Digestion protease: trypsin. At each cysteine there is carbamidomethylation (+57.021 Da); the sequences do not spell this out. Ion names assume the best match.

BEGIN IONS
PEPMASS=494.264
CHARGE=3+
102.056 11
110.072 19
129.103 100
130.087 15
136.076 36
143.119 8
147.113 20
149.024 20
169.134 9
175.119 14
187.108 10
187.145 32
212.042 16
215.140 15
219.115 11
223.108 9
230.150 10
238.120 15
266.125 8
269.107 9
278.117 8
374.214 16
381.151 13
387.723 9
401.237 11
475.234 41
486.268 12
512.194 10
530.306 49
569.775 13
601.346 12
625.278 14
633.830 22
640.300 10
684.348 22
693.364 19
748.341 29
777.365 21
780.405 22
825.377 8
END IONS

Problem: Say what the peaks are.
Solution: 175.119 -> y1, 374.214 -> y3, 530.306 -> y5, 693.364 -> y6, 780.405 -> y7, 569.775 -> y10^2, 633.830 -> y11^2, 684.348 -> y12^2, 215.140 -> b2, 187.145 -> a2, 136.076 -> immonium Y

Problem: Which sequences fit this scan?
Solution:
- LTKDDKSYGVAQR, almost certain, 99%

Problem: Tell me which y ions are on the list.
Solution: y1, y3, y5, y6, y7, y10, y11 and y12.